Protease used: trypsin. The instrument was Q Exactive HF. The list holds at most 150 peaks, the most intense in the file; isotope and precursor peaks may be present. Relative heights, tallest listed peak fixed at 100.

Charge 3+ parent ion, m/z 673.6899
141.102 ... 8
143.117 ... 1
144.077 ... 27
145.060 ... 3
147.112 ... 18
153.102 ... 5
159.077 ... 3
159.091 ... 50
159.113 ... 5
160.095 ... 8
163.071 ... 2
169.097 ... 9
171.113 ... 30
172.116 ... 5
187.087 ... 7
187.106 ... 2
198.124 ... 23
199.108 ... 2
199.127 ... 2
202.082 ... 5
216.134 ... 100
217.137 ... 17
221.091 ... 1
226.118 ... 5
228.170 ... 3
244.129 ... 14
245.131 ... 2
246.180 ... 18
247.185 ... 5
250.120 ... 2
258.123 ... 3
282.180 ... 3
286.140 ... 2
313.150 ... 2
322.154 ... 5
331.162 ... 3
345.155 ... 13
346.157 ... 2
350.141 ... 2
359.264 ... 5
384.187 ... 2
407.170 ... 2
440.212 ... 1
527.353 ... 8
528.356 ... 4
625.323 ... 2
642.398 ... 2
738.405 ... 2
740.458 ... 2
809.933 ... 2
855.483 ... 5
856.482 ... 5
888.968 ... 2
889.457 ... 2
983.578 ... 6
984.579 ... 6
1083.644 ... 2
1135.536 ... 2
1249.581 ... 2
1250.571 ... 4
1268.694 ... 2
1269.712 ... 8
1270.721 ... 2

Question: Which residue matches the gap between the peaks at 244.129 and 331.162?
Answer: Taking the difference yields 87.033, in agreement with serine (S), residue mass 87.032.

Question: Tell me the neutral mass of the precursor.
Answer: A neutral mass of 2018.048 Da follows from (m/z − 1.00728) × 3.

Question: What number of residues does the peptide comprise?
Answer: Number of residues: 18.

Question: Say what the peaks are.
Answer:
216.134,a2
159.091,imm. W
147.112,y1
246.180,y2
217.137,a2 iso1
244.129,b2
345.155,internal SAW
169.097,internal PA
527.353,y5
160.095,imm. W iso1
141.102,internal PA-28
984.579,y9 iso1
983.578,y9
359.264,y3
226.118,b2-18
856.482,y8 iso1
159.113,internal VS-28
855.483,y8
247.185,y2 iso1
528.356,y5 iso1
159.077,internal SA
145.060,b1
282.180,internal PAI
331.162,b3
228.170,y2-18
258.123,internal AW
187.106,internal VS
384.187,b4-18
740.458,y7
245.131,b2 iso1
346.157,internal SAW iso1
313.150,b3-18
286.140,internal GEV
407.170,internal WYG
221.091,internal YG

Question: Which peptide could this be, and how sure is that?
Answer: {"(cam)-SVSAWYGEVKDVNPAIVK": "90%"}

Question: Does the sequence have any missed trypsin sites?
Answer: 1, on the C-terminal side of K10.